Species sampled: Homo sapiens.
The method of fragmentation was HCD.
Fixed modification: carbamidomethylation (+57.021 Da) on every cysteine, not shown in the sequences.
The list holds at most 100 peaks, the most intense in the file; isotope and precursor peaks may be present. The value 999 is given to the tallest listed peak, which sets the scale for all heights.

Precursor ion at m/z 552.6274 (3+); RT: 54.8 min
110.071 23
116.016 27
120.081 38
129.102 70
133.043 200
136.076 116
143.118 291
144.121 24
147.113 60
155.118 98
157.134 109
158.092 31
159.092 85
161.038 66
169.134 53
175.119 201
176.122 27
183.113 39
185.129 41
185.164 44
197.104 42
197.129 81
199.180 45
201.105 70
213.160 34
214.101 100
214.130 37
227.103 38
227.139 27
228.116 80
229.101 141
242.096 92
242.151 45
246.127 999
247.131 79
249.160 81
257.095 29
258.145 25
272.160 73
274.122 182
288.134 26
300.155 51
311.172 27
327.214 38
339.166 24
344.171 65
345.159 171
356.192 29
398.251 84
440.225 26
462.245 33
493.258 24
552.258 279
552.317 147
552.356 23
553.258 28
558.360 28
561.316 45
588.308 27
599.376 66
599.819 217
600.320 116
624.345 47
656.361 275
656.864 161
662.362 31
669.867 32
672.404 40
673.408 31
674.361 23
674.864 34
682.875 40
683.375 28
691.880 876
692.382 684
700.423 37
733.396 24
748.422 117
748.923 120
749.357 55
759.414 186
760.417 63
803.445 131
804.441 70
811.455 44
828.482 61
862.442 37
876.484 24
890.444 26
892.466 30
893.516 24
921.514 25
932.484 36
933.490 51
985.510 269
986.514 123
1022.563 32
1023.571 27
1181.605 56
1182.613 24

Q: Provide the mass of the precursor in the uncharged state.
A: 1654.860 Da, calculated as (m/z − 1.00728) × 3.

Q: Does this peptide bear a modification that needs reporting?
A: None to report.

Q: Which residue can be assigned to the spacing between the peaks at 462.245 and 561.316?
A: A gap of 99.071 fits valine (V), residue mass 99.068.

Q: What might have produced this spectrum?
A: CLAIGRPEPTVTWR
P(correct): 99%

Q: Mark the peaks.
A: 133.04 is a1+; 157.13 is int(LA-CO); 158.09 is y1-NH3+; 159.09 is immonium W; 175.12 is y1+; 176.12 is y1+ 13C; 185.13 is int(LA); 214.13 is int(GR); 227.10 is int(PE); 242.15 is int(AIG); 246.13 is a2+; 247.13 is a2+ 13C; 274.12 is b2+; 288.13 is int(TW); 327.21 is int(IGR); 344.17 is y2-NH3+; 345.16 is b3+; 398.25 is int(AIGR); 440.23 is int(GRPE); 462.25 is y3+; 493.26 is y8++; 561.32 is y4+; 599.82 is y10++; 600.32 is y10++ 13C; 656.36 is y11++; 656.86 is y11++ 13C; 662.36 is y5+; 682.88 is y12-H2O++; 683.38 is y12-H2O++ 13C; 691.88 is y12++; 692.38 is y12++ 13C; 748.42 is y13++; 748.92 is y13++ 13C; 759.41 is y6+; 760.42 is y6+ 13C; 985.51 is y8+; 986.51 is y8+ 13C; 1181.61 is y10-NH3+; 1182.61 is y10-NH3+ 13C

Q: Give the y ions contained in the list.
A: y1, y3, y4, y5, y6, y8, y10, y11, y12 and y13.

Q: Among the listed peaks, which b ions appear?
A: b2 and b3.

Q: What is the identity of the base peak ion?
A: Ion a2+ is the peak at m/z 246.127: the first 2 residues (CL), charge 1+, minus CO.

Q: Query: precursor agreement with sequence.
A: The mass error is -0.6 ppm, as the calculated m/z is 552.6277.